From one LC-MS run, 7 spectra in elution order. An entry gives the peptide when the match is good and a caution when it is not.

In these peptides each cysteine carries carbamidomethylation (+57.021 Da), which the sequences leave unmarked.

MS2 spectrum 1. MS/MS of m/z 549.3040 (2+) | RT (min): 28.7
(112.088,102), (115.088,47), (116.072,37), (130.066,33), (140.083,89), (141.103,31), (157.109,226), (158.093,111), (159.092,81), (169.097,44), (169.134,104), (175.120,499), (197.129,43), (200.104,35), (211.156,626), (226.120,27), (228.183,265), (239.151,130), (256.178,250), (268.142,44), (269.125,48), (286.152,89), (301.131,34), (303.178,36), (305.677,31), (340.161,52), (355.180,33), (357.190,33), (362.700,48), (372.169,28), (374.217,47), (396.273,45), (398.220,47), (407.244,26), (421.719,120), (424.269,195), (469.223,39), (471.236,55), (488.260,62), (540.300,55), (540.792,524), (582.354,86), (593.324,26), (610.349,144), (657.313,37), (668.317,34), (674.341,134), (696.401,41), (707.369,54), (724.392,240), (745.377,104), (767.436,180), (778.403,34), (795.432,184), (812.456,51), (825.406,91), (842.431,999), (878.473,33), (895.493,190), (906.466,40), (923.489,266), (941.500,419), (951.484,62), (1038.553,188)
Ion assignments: y7 (842.43) | p-NH3++ (540.79) | y1 (175.12) | y8 (941.50) | b8 (923.49) | a2 (228.18) | b2 (256.18) | b6 (724.39) | y1-H2O (157.11) | b4 (424.27) | a8 (895.49) | b7 (795.43) | a7 (767.44) | b5 (610.35) | y5 (674.34) | b2-NH3 (239.15) | y7++ (421.72) | y1-NH3 (158.09) | internal VP-CO (169.13) | y6 (745.38) | R-NH3 immonium (112.09) | y7-NH3 (825.41) | y2-NH3 (286.15) | a5 (582.35) | W immonium (159.09) | y4 (488.26) | p-H2O++ (540.30) | y4-NH3 (471.24) | b6-NH3 (707.37) | b6++ (362.70) | b7++ (398.22) | y3 (374.22) | a4 (396.27) | internal PA (169.10) | internal VP (197.13) | a6 (696.40) | b8-NH3 (906.47) | internal PAWN (469.22) | y5-NH3 (657.31) | y2 (303.18) | internal AQ (200.10) | internal PAWNAQ (668.32) | internal WN (301.13) | b7-NH3 (778.40) | y3-NH3 (357.19) | internal PAW (355.18) | internal PA-CO (141.10) | b5++ (305.68) | internal AWN (372.17) | b4-NH3 (407.24) | b5-NH3 (593.32)
Sequence: RVPAWNAQR, probability 0.99
Calculated mass: 1096.5890 Da | Backbone bonds with an ion: 8 of 8 | Precursor neutral mass: 1096.593 Da

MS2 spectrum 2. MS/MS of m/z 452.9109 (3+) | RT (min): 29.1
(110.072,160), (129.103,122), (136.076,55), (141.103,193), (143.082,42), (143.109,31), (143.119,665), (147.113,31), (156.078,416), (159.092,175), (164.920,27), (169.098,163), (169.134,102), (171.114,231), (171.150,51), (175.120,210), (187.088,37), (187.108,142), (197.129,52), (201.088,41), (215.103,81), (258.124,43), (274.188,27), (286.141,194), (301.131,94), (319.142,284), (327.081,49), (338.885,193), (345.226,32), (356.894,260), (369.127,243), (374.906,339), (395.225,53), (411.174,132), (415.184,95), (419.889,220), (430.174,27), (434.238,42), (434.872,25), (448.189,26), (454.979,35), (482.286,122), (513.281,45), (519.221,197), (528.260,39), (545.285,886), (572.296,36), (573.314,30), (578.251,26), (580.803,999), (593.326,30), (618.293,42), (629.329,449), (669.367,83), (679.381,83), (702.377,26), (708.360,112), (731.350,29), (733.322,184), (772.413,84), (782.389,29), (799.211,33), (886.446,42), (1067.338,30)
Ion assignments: y10++ (580.80) | y9++ (545.29) | y11++ (629.33) | y11+++ (419.89) | y1 (175.12) | W immonium (159.09) | a2 (169.13) | y7-NH3 (772.41) | y7++ (395.23) | b2 (197.13) | y4 (434.24) | y8-NH3 (886.45) | y5-NH3 (573.31)
Sequence: VPAWNAQRASTR, probability 0.99
Calculated mass: 1355.7058 Da | Backbone bonds with an ion: 6 of 11 | Precursor neutral mass: 1355.711 Da

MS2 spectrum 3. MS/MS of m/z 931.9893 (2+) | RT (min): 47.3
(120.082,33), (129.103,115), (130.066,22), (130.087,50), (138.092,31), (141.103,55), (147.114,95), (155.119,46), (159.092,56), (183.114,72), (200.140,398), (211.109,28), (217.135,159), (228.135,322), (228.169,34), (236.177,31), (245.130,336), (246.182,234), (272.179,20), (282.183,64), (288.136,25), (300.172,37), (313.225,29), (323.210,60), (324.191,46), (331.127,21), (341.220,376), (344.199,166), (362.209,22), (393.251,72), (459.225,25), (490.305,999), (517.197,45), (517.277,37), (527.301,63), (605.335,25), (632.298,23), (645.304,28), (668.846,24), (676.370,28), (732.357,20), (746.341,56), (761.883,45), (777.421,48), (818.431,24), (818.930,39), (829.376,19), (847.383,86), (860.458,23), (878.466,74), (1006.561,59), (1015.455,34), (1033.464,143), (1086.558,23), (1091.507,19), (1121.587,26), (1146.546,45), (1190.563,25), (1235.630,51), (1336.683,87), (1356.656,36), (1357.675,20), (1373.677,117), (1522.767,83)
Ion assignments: y4 (490.31) | a2 (200.14) | b3 (341.22) | internal PF (245.13) | b2 (228.14) | y2 (246.18) | internal PFV (344.20) | internal PF-CO (217.14) | b12 (1373.68) | y1-H2O (129.10) | y1 (147.11) | y12 (1336.68) | y13 (1522.77) | y8 (878.47) | y3 (393.25) | b4 (527.30) | b3-H2O (323.21) | y9 (1006.56) | W immonium (159.09) | y11 (1235.63) | y1-NH3 (130.09) | y7 (777.42) | b3-NH3 (324.19) | y13++ (761.88) | y14++ M+1 (818.93) | internal IW (300.17) | b12-NH3 (1356.66) | F immonium (120.08) | a3 (313.23) | b2-NH3 (211.11) | y6 (676.37) | y10 (1121.59) | y5 (605.34) | internal WT (288.14) | internal TNDK (459.23) | y12++ (668.85) | y14++ (818.43) | b9 (1086.56) | y8-H2O (860.46) | internal TND (331.13) | internal IW-CO (272.18)
Sequence: NLIWTNDKTTADPFVK, probability 0.99
Calculated mass: 1861.9574 Da | Backbone bonds with an ion: 14 of 15 | Precursor neutral mass: 1861.964 Da

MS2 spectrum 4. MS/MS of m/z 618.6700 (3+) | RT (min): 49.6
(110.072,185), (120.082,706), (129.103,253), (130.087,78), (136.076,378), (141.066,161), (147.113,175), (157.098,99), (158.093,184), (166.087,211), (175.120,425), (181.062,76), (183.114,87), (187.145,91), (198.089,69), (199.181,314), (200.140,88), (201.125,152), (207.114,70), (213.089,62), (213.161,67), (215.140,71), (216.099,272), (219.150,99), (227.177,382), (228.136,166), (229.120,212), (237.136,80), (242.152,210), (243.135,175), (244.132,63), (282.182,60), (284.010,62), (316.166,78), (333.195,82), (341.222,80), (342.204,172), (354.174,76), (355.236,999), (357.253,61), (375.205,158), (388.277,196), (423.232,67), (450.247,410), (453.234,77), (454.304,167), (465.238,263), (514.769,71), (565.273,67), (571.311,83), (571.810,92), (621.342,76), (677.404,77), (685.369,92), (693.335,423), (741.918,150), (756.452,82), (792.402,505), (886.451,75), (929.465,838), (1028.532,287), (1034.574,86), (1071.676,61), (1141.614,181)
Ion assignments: y7 (929.47) | F immonium (120.08) | y6 (792.40) | y1 (175.12) | y5 (693.34) | y3 (450.25) | y8 (1028.53) | internal SQ (216.10) | y7++ (465.24) | a2 (129.10) | internal EV (229.12) | internal QL (242.15) | H immonium (110.07) | y1-NH3 (158.09) | y9 (1141.61) | internal LE (243.14) | internal LEV (342.20) | internal VQ (228.14) | internal EV-CO (201.13) | y12++ (741.92) | b2 (157.10) | y9++ M+1 (571.81) | y11++ (685.37) | internal VQ-CO (200.14) | y9++ (571.31) | internal VH (237.14) | b4-H2O (354.17) | y8++ (514.77) | internal LE-CO (215.14) | internal SQ-H2O (198.09) | y4 (565.27) | internal VL (213.16) | b3 (244.13)
Sequence: VGSQLEVLVHVQDFQR, probability 0.99
Calculated mass: 1852.9795 Da | Backbone bonds with an ion: 12 of 15 | Precursor neutral mass: 1852.988 Da

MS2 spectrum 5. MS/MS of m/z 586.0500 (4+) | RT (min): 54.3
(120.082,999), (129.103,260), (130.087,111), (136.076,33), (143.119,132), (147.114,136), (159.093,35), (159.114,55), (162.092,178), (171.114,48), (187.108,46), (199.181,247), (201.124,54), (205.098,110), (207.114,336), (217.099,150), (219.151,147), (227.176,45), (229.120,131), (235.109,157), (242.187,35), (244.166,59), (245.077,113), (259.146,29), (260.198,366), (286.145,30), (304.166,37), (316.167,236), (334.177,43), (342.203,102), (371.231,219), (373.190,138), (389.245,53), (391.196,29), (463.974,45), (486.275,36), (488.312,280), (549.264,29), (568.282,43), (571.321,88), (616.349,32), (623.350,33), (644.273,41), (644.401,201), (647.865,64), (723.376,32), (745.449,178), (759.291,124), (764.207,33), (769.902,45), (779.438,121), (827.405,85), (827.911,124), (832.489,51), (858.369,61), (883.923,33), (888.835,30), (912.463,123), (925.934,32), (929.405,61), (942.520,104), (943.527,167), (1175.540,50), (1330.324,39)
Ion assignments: F immonium (120.08) | y2 (260.20) | a2 (207.11) | y4 (488.31) | y1-H2O (129.10) | b3-H2O (316.17) | y3-H2O (371.23) | y6 (644.40) | y7 (745.45) | b2 (235.11) | b2-H2O (217.10) | y1 (147.11) | internal GI-CO (143.12) | internal ID (229.12) | internal DE (245.08) | y1-NH3 (130.09) | internal FG (205.10) | internal VEL (342.20) | internal SV-CO (159.11) | internal ID-CO (201.12) | y3 (389.25) | y8 (832.49) | internal GI (171.11) | internal SV (187.11) | b3 (334.18) | internal VFG (304.17) | y2-H2O (242.19)
Sequence: FSVFGIDEDERNVSTGVVELK via the M+1 peak, probability 0.85
Calculated mass: 2339.1645 Da | Backbone bonds with an ion: 9 of 20 | Precursor neutral mass: 2340.171 Da (M+1 peak)

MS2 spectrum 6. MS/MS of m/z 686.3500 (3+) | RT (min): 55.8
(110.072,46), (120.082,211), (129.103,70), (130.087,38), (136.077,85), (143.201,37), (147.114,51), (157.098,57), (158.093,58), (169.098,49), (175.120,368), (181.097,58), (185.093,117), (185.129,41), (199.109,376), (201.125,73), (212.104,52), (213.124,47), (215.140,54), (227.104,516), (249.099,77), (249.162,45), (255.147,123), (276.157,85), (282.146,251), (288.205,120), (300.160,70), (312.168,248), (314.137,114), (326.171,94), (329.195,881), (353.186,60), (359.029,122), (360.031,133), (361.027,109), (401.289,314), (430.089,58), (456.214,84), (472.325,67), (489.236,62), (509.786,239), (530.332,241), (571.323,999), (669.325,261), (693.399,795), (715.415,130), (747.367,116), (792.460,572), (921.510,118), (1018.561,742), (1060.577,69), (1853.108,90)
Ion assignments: y5 (693.40) | y8 (1018.56) | y6 (792.46) | y1 (175.12) | y3 (401.29) | y4 (530.33) | y8++ (509.79) | y2 (288.21) | y7 (921.51) | internal SPE (314.14) | internal PEV (326.17) | Y immonium (136.08) | internal PEVY (489.24) | y1-NH3 (158.09)
Sequence: GPTEQ[Deamidated]LVSPEPEVYEILR, probability 0.60 or GPTEQLVSPEPEVYEILR via the M+1 peak, probability 0.25
Precursor neutral mass: 2056.028 Da

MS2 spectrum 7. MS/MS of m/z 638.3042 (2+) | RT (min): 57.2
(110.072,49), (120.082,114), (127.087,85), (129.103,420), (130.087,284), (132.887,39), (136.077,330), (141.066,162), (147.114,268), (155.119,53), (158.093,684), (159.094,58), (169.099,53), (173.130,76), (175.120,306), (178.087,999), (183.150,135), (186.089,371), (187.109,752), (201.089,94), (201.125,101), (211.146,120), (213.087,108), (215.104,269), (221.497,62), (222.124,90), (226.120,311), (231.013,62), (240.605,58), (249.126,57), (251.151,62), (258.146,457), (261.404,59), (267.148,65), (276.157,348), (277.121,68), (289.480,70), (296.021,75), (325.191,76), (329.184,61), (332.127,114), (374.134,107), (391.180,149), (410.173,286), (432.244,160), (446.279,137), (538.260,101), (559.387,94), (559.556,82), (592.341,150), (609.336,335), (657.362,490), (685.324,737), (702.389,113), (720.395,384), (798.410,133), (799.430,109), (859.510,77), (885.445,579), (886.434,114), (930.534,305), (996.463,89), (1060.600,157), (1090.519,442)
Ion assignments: y5 (685.32) | y7 (885.45) | y2-H2O (258.15) | y1-H2O (129.10) | y2 (276.16) | Y immonium (136.08) | internal FFD (410.17) | y1-NH3 (130.09) | y1 (147.11) | y3 (391.18) | y6 (798.41) | F immonium (120.08) | b3-NH3 (374.13) | y4 (538.26)
Sequence: [Acetyl]-NAYSIFFDEK, probability 0.90
Calculated mass: 1274.5819 Da | Backbone bonds with an ion: 7 of 9 | Precursor neutral mass: 1274.594 Da

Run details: The sample originates from Homo sapiens. The protease used was trypsin. Fragmentation technique: HCD.